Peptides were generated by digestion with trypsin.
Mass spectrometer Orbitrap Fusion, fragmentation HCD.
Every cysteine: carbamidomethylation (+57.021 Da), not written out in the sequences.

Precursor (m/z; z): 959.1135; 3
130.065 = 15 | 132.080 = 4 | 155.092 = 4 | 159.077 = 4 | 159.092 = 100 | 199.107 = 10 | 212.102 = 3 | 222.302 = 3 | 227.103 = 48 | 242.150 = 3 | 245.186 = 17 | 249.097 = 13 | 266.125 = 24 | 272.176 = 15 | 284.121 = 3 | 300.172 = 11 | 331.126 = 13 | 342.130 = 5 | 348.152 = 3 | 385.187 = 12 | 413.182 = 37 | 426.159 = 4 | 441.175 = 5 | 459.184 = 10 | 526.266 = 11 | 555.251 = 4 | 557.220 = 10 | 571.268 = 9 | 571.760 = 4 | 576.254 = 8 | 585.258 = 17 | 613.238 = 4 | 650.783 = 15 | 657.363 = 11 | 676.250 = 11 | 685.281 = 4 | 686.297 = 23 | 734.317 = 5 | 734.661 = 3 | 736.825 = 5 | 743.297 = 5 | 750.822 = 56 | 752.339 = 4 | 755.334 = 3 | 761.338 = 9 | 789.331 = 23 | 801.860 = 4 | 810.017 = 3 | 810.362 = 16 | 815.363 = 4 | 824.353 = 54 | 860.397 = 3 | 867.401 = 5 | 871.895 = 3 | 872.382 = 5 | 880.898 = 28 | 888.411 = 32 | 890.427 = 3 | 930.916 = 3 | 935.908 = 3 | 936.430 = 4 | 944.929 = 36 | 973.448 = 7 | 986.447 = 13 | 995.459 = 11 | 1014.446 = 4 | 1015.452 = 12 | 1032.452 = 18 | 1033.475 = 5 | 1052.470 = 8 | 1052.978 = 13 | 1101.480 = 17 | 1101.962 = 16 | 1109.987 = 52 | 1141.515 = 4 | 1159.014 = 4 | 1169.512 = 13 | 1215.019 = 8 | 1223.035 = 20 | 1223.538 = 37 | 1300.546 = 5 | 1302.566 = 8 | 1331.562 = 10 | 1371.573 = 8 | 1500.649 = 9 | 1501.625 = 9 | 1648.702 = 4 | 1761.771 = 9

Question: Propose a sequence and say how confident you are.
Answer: HQCSYLVGSHMAEFLQTGGDPEWLL
How sure: 0.99
Competing matches: none found

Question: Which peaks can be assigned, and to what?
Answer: 159.077 int TG | 159.092 imm. W | 199.107 int PE-28 | 227.103 int PE | 242.150 int LQ | 245.186 y2 | 249.097 b2-17 | 266.125 b2 | 272.176 int WL-28 | 300.172 int WL | 331.126 int TGGD | 342.130 int DPE | 348.152 int AEF | 413.182 int PEW | 426.159 b3 | 526.266 int PEWL | 576.254 b10-18^2 | 585.258 b10^2 | 650.783 b11^2 | 657.363 y5 | 676.250 b5 | 686.297 b12^2 | 750.822 b13^2 | 761.338 a6 | 789.331 b6 | 815.363 b14-18^2 | 824.353 b14^2 | 871.895 b15-18^2 | 872.382 b15-17^2 | 880.898 b15^2 | 888.411 b7 | 935.908 b16-18^2 | 936.430 b16-17^2 | 944.929 b16^2 | 986.447 b17-18^2 | 995.459 b17^2 | 1014.446 b9-18 | 1015.452 b18-17^2 | 1032.452 b9 | 1052.470 b19^2 | 1052.978 b19^2 isotope | 1101.480 b20-17^2 | 1109.987 b20^2 | 1141.515 a10 | 1169.512 b10 | 1223.035 b22^2 | 1223.538 b22^2 isotope | 1300.546 b11 | 1371.573 b12 | 1500.649 b13

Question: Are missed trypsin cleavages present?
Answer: No missed cleavages.